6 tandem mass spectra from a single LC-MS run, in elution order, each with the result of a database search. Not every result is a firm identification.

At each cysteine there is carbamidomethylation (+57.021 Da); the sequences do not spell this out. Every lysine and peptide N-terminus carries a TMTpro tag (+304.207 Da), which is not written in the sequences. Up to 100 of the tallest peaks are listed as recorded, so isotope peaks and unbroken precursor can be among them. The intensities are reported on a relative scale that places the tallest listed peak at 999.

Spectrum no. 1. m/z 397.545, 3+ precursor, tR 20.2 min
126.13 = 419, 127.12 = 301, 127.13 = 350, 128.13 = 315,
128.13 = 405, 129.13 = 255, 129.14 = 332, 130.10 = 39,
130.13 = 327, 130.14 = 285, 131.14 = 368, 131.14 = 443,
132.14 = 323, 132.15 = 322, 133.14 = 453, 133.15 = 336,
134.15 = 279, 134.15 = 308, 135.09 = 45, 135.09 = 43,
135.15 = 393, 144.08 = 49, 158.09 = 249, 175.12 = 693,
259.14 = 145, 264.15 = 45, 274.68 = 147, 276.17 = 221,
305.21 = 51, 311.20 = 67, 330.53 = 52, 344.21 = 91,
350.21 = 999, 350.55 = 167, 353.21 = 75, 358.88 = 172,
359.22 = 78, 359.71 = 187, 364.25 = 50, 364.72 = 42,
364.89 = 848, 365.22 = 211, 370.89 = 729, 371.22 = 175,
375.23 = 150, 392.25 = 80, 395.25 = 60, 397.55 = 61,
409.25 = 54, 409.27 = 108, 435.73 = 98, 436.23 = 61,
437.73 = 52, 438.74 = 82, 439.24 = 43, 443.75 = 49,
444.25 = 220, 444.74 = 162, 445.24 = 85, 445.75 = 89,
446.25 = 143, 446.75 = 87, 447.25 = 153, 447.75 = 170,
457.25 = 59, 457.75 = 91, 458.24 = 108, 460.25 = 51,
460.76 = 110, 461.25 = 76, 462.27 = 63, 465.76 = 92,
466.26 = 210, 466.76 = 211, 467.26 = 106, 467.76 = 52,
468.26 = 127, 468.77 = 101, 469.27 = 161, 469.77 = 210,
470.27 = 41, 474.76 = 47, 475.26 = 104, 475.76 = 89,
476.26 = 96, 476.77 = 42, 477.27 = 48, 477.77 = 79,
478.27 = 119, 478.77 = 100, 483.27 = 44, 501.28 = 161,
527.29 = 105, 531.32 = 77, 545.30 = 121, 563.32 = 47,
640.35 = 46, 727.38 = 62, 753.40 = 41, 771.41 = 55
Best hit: SRTS[Phospho]VTR [80%] / SRT[Phospho]SVTR [10%]
Interpreted peaks, assuming the first: p-H3PO4+++ (364.89) | y(1)+ (175.12) | reporter ion (133.14) | reporter ion (131.14) | reporter ion (126.13) | reporter ion (128.13) | reporter ion (135.15) | reporter ion (131.14) | reporter ion (127.13) | reporter ion (133.15) | reporter ion (129.14) | reporter ion (130.13) | reporter ion (132.14) | reporter ion (132.15) | reporter ion (128.13) | reporter ion (134.15) | reporter ion (127.12) | reporter ion (130.14) | reporter ion (134.15) | reporter ion (129.13) | y(1)-NH3+ (158.09) | y(2)+ (276.17) | y(4)-H3PO4+ (444.25) | p-H3PO4+++ isotope (365.22) | b(4)-H3PO4++ (359.71) | y(3)+ (375.23) | b(2)++ (274.68) | y(2)-NH3+ (259.14) | y(5)-H3PO4+ (545.30) | b(1)+ (392.25) | b(2)-NH3+ (531.32) | p+++ (397.55) | b(5)-H3PO4++ (409.25) | intact tag (305.21) | a(1)+ (364.25)

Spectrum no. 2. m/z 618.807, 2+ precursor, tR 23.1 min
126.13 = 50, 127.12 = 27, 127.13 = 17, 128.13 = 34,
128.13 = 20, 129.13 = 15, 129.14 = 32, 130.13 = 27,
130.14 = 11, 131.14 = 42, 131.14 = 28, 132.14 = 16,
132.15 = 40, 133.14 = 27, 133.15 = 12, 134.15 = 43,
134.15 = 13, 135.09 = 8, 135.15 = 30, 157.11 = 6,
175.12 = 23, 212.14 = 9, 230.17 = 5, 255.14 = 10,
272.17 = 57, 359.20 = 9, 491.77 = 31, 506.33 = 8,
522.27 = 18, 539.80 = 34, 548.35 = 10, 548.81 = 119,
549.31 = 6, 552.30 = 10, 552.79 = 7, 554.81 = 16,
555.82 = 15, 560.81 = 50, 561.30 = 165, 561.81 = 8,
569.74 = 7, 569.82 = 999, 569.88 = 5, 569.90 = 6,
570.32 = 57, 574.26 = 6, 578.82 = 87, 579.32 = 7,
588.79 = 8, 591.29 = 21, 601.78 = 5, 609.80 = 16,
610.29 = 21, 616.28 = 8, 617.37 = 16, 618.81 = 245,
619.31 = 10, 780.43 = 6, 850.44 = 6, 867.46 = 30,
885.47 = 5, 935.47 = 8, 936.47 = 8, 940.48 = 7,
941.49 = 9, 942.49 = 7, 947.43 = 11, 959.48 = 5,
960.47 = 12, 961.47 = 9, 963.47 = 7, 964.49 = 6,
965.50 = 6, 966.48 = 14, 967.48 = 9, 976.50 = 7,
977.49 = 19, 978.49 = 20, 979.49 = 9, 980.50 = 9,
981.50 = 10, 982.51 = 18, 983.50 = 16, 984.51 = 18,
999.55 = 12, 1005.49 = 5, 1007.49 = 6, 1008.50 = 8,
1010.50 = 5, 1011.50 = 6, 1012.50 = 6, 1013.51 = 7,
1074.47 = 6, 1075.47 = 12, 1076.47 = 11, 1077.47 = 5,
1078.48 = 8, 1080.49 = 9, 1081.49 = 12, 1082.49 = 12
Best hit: SRS[Phospho]YSPR [65%] / S[Phospho]RSYSPR [30%] / SRSYS[Phospho]PR [5%]
Interpreted peaks, assuming the first: p-H3PO4++ (569.82) | p++ (618.81) | p-H3PO4++ isotope (570.32) | y(2)+ (272.17) | reporter ion (126.13) | reporter ion (134.15) | reporter ion (131.14) | reporter ion (132.15) | reporter ion (128.13) | reporter ion (129.14) | reporter ion (135.15) | b(5)-H3PO4+ (867.46) | reporter ion (131.14) | reporter ion (127.12) | reporter ion (130.13) | reporter ion (133.14) | y(1)+ (175.12) | y(5)-H3PO4+ (591.29) | p-NH3++ (610.29) | reporter ion (128.13) | y(4)+ (522.27) | reporter ion (127.13) | p-H2O++ (609.80) | reporter ion (132.14) | reporter ion (129.13) | reporter ion (134.15) | reporter ion (133.15) | reporter ion (130.14) | b(5)-H2O+ (947.43) | y(2)-NH3+ (255.14) | p++ isotope (619.31) | b(2)+ (548.35) | y(3)+ (359.20) | b(4)-H3PO4+ (780.43) | y(1)-H2O+ (157.11)

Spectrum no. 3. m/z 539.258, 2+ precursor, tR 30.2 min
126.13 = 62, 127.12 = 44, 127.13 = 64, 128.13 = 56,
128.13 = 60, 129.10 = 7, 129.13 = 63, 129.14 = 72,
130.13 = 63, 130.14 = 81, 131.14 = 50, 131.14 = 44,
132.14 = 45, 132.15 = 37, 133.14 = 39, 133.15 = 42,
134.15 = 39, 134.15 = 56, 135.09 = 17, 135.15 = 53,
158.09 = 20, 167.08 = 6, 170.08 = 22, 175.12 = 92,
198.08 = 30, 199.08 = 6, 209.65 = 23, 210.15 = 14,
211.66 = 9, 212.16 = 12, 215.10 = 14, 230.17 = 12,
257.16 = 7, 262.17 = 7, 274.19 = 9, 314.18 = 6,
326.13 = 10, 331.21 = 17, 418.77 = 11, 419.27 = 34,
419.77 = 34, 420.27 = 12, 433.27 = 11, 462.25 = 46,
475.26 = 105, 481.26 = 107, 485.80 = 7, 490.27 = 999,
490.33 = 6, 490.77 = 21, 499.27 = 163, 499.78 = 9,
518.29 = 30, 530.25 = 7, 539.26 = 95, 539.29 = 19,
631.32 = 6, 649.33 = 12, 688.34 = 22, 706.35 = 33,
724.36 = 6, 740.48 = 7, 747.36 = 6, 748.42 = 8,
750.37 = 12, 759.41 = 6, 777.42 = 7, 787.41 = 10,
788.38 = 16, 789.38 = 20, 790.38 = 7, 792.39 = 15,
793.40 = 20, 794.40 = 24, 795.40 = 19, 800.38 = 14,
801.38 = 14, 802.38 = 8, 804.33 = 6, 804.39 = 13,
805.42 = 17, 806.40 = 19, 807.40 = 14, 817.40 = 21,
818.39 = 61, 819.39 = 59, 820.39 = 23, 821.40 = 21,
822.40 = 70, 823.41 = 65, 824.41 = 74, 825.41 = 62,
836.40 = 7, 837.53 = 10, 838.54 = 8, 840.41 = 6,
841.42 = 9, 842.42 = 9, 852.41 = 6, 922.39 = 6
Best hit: GSS[Phospho]MGVR [65%] / GS[Phospho]SMGVR [30%]
Interpreted peaks, assuming the first: p-H3PO4++ (490.27) | p++ (539.26) | y(1)+ (175.12) | reporter ion (130.14) | reporter ion (129.14) | reporter ion (127.13) | reporter ion (130.13) | reporter ion (129.13) | reporter ion (126.13) | reporter ion (128.13) | reporter ion (128.13) | reporter ion (134.15) | reporter ion (135.15) | reporter ion (131.14) | y(4)+ (462.25) | reporter ion (132.14) | reporter ion (131.14) | reporter ion (127.12) | reporter ion (133.15) | reporter ion (133.14) | reporter ion (134.15) | reporter ion (132.15) | b(5)-H3PO4+ (706.35) | b(3)-H3PO4+ (518.29) | p-H3PO4++ isotope (490.77) | y(1)-NH3+ (158.09) | y(3)+ (331.21) | b(6)-H3PO4+ (805.42) | b(4)-H3PO4+ (649.33) | y(2)+ (274.19) | y(2)-NH3+ (257.16) | p-H2O++ (530.25) | y(3)-NH3+ (314.18) | b(5)+ (804.33)

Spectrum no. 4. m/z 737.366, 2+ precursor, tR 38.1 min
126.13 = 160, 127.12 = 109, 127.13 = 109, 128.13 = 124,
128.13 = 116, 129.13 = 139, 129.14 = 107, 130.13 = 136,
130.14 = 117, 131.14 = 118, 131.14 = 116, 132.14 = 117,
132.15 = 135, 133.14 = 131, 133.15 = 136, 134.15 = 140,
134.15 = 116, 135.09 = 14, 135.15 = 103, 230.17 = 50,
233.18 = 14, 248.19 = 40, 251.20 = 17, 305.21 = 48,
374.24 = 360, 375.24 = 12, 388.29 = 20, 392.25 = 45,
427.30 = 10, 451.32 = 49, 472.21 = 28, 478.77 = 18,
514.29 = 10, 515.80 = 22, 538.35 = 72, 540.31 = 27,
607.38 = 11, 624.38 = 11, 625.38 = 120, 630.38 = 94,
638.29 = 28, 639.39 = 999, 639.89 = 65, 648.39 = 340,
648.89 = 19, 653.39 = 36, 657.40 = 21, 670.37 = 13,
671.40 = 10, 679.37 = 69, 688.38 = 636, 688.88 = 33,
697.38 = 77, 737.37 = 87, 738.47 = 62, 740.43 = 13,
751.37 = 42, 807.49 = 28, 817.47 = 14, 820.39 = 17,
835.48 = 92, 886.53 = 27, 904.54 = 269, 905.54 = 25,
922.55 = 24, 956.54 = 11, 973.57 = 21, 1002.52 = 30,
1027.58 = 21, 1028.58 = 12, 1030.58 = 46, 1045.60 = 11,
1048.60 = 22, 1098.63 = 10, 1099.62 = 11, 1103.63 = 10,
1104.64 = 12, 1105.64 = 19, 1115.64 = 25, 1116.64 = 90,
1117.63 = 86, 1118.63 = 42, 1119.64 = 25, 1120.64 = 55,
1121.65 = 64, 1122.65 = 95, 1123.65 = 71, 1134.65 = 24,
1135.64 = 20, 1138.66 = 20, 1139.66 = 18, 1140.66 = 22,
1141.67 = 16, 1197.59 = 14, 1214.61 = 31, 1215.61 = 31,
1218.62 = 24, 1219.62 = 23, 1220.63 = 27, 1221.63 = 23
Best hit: S[Phospho]PS[Phospho]LSSK [95%]
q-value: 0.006
Interpreted peaks: p-H3PO4++ (688.38) | y(6)-H3PO4+ (904.54) | reporter ion (126.13) | reporter ion (134.15) | reporter ion (129.13) | reporter ion (130.13) | reporter ion (133.15) | reporter ion (132.15) | reporter ion (133.14) | reporter ion (128.13) | y(3)+ (625.38) | reporter ion (131.14) | reporter ion (130.14) | reporter ion (132.14) | reporter ion (131.14) | reporter ion (134.15) | reporter ion (128.13) | reporter ion (127.13) | reporter ion (127.12) | reporter ion (129.14) | reporter ion (135.15) | p++ (737.37) | y(2)+ (538.35) | y(1)+ (451.32) | intact tag (305.21) | b(4)-H3PO4+ (751.37) | p-H3PO4++ isotope (688.88) | y(6)+ (1002.52) | y(5)-H3PO4+ (807.49) | b(1)+ (472.21) | b(3)-H3PO4+ (638.29) | y(6)-H3PO4+ isotope (905.54) | y(3)-H2O+ (607.38)

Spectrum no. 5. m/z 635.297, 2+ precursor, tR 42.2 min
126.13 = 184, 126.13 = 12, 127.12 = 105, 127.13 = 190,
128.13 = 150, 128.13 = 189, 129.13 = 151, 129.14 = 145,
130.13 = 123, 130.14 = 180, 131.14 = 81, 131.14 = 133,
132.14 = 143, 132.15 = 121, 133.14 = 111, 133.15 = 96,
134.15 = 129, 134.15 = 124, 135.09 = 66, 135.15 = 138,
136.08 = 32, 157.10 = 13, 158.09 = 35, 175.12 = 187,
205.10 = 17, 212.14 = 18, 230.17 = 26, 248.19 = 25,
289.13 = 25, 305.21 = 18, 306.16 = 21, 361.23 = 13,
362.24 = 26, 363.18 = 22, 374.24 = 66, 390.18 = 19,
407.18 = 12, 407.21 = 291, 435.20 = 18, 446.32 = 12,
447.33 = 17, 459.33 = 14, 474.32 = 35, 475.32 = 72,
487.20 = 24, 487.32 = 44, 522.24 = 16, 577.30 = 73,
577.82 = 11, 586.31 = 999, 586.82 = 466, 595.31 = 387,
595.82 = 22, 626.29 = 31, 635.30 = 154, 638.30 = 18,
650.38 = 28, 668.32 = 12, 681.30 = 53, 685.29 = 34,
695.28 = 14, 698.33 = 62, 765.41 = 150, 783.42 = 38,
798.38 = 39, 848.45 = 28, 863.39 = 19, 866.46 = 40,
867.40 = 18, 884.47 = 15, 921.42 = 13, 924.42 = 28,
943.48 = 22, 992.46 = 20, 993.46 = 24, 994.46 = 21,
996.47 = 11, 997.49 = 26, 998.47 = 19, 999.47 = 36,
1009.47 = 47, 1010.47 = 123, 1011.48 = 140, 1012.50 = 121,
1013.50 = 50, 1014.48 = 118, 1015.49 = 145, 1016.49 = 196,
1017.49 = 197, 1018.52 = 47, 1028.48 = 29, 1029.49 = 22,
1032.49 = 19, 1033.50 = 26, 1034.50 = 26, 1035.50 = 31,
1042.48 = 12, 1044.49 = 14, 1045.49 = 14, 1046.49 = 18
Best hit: S[Phospho]IYDTMR [99%]
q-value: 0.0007
Interpreted peaks: p-H3PO4++ (586.31) | y(3)+ (407.21) | reporter ion (127.13) | reporter ion (128.13) | y(1)+ (175.12) | reporter ion (126.13) | reporter ion (130.14) | p++ (635.30) | reporter ion (129.13) | reporter ion (128.13) | b(4)-H3PO4+ (765.41) | reporter ion (129.14) | reporter ion (132.14) | reporter ion (135.15) | reporter ion (131.14) | reporter ion (134.15) | reporter ion (134.15) | reporter ion (130.13) | reporter ion (132.15) | reporter ion (133.14) | reporter ion (127.12) | reporter ion (133.15) | reporter ion (131.14) | b(2)-H3PO4+ (487.32) | b(5)-H3PO4+ (866.46) | y(6)+ (798.38) | y(1)-NH3+ (158.09) | y(5)+ (685.29) | Y immonium (136.08) | p-H2O++ (626.29) | b(3)-H3PO4+ (650.38) | b(6)-H3PO4+ (997.49) | y(2)-NH3+ (289.13) | y(2)+ (306.16) | b(4)+ (863.39) | y(3)-NH3+ (390.18) | intact tag (305.21) | y(4)+ (522.24) | reporter ion (126.13)

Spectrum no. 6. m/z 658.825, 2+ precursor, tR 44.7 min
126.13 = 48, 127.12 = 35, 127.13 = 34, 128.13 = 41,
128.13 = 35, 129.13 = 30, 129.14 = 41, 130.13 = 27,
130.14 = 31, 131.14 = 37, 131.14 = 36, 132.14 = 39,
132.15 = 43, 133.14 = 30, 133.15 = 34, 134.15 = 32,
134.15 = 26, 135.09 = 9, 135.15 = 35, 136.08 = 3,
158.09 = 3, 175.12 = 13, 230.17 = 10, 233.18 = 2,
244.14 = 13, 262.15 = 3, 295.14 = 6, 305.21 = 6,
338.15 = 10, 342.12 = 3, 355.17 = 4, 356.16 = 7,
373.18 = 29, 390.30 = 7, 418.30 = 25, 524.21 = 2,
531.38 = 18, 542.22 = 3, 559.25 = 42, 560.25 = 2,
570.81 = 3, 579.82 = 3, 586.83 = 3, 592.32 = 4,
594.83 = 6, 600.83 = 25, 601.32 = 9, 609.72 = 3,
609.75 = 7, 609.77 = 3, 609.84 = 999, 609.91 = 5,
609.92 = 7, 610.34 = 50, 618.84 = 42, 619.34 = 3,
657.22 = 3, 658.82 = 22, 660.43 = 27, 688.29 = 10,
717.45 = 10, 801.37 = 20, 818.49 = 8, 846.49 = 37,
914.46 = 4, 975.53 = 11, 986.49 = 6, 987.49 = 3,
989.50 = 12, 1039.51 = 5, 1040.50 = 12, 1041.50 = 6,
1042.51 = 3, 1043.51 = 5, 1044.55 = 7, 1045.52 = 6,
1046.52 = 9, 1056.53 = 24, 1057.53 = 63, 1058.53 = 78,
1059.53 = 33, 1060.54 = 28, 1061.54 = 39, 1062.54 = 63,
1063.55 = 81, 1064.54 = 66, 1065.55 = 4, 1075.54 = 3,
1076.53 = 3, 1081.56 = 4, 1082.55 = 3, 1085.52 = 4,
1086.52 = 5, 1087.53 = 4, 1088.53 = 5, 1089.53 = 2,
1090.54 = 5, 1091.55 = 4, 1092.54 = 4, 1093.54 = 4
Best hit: LLEGEES[Phospho]R [99%]
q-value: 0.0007
Interpreted peaks: p-H3PO4++ (609.84) | p-H3PO4++ isotope (610.34) | reporter ion (126.13) | reporter ion (132.15) | y(5)-H3PO4+ (559.25) | reporter ion (128.13) | reporter ion (129.14) | reporter ion (132.14) | b(5)+ (846.49) | reporter ion (131.14) | reporter ion (131.14) | reporter ion (127.12) | reporter ion (128.13) | reporter ion (135.15) | reporter ion (133.15) | reporter ion (127.13) | reporter ion (134.15) | reporter ion (130.14) | reporter ion (129.13) | reporter ion (133.14) | y(3)-H3PO4+ (373.18) | b(3)+ (660.43) | reporter ion (130.13) | reporter ion (134.15) | b(1)+ (418.30) | p++ (658.82) | y(7)-H3PO4+ (801.37) | b(2)+ (531.38) | y(2)-H3PO4+ (244.14) | y(1)+ (175.12) | b(6)+ (975.53) | b(4)+ (717.45) | y(6)-H3PO4+ (688.29) | a(5)+ (818.49) | b(7)-H3PO4+ (1044.55) | a(1)+ (390.30) | intact tag (305.21) | y(1)-NH3+ (158.09) | y(2)+ (342.12) | y(5)+ (657.22) | y(5)-H3PO4+ isotope (560.25)

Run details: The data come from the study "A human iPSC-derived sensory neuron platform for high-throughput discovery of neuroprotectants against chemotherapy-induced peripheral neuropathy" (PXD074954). Taxonomy: Homo sapiens. SDS lysis, reduction/alkylation, methanol/chloroform precipitation, Lys-C/trypsin digestion, Fe-NTA phosphopeptide enrichment, TMTpro 18plex labelling, high-pH reversed-phase fractionation into 24 fractions, LC-MS/MS on Orbitrap Ascend. The sample: run type: fraction series; extract: Fe-NTA phosphopeptide enrichment; fraction: 11. The peptides result from digestion with trypsin. Acquisition details: instrument Orbitrap Ascend, fragmentation HCD.